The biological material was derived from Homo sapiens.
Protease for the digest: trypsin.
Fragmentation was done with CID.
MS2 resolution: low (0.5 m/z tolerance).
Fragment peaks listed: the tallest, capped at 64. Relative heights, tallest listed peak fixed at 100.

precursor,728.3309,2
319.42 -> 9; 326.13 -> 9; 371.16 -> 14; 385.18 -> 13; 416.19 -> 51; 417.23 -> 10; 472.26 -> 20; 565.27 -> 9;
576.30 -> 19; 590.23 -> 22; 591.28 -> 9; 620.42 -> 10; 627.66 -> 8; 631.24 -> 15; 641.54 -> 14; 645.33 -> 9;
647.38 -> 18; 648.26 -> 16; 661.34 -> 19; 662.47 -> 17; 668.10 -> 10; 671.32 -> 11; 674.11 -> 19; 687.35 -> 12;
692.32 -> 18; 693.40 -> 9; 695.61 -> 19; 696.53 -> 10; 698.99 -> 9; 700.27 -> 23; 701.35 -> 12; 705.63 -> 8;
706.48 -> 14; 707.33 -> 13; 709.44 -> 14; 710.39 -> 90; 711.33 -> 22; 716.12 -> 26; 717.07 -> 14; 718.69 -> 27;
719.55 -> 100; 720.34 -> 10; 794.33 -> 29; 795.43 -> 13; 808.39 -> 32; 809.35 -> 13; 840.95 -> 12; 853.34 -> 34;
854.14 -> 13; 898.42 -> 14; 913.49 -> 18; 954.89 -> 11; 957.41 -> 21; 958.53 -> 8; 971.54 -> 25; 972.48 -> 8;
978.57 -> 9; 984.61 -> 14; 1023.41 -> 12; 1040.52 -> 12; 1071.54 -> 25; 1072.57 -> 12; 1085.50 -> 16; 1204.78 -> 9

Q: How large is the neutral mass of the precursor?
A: Take the m/z, subtract 1.00728, multiply what remains by 2, and you get 1454.647 Da.

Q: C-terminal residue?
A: That is arginine (R).

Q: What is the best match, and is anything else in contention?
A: C(pam)PLNYFAC(cam)PSGR
Confidence: 0.90

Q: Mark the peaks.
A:
- precursor-H2O(2+), 719.55
- y4, 416.19
- y7, 794.33
- y9, 1071.54
- y8, 957.41
- y5, 576.30
- y6, 647.38
- y11(2+), 641.54
- y7 13C, 795.43
- b3, 385.18
- b8, 1040.52
- b8-NH3, 1023.41
- y9 13C, 1072.57
- y4 13C, 417.23
- b5-NH3, 645.33
- y8 13C, 958.53

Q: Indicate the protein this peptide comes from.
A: Prolow-density lipoprotein receptor-related protein 1 (LRP1, Q07954), residues 2696 to 2707.